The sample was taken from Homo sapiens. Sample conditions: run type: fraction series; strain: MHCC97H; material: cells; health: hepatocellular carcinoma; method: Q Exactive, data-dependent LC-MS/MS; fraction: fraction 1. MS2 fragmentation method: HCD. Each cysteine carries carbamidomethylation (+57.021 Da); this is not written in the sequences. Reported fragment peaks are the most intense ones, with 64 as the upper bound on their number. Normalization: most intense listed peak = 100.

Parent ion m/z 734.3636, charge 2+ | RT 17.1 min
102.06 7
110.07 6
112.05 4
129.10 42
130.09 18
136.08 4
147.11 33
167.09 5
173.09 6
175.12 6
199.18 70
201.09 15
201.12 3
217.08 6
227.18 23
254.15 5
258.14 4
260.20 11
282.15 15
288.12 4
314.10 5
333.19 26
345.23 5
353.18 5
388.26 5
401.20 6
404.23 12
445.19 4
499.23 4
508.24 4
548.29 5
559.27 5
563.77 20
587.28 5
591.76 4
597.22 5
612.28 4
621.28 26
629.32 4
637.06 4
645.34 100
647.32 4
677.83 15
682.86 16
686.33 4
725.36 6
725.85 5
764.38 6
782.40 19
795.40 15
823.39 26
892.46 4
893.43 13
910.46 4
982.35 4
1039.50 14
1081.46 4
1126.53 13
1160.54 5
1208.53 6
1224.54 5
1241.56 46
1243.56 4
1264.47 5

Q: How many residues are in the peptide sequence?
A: 12 residues in total.

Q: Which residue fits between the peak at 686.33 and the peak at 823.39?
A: The gap is 137.06, which matches histidine (H), residue mass 137.06.

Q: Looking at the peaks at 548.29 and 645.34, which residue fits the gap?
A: The interval measures 97.05 and matches proline (P), residue mass 97.05.

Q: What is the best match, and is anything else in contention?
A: {"LLDSEQHPCQLK": "99%"}

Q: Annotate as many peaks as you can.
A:
imm E: 102.06
imm H: 110.07
y1-H2O: 129.10
y1-NH3: 130.09
y1: 147.11
a2: 199.18
internal SE: 217.08
b2: 227.18
y2: 260.20
y3: 388.26
internal LDSE: 445.19
internal PCQL: 499.23
y4: 548.29
y9++: 563.77
y10-H2O++: 612.28
y10++: 621.28
y5: 645.34
y11++: 677.83
b6: 686.33
p-H2O++: 725.36
p-NH3++: 725.85
y6: 782.40
a7: 795.40
b7: 823.39
y7-NH3: 893.43
y7: 910.46
y8: 1039.50
y9: 1126.53
b10: 1208.53
y10-NH3: 1224.54
y10: 1241.56

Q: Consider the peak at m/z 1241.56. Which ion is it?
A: m/z 1241.56, ion y10, the last 10 residues (DSEQHPCQLK), charge 1+.

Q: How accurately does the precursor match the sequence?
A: We calculate m/z 734.3667, so the error is -4.2 ppm.

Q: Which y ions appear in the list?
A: y1, y2, y3, y4, y5, y6, y7, y8, y9, y10 and y11.